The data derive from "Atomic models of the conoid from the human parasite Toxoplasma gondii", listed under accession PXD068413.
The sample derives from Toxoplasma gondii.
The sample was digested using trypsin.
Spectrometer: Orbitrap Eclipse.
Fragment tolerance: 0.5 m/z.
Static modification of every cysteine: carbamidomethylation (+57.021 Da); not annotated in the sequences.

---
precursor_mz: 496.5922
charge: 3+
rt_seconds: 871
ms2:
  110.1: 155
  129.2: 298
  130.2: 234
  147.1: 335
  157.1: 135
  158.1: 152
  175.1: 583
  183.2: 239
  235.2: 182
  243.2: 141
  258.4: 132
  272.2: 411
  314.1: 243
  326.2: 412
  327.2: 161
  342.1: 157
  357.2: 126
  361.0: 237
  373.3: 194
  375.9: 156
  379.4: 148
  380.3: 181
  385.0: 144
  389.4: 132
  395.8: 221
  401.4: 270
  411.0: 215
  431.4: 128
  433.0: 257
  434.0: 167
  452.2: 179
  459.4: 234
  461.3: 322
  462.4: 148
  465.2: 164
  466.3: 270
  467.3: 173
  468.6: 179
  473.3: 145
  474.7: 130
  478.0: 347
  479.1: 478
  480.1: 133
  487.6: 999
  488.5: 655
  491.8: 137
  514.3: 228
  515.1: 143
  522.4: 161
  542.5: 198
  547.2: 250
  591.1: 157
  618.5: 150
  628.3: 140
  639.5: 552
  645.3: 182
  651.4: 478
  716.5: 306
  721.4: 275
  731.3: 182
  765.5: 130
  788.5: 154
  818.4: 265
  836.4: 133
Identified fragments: [(175.1, "y1"), (731.3, "y6"), (788.5, "y7"), (591.1, "y11(2+)"), (639.5, "y12(2+)"), (379.4, "b8(2+)"), (491.8, "b10(2+)"), (158.1, "y1-17"), (183.2, "a2"), (542.5, "y10(2+) or b11(2+)"), (110.1, "imm. H")]
Rank 1: LPPPHSAGPQTETR
Confidence: 60%
Not ruled out: something else (prob. 40%)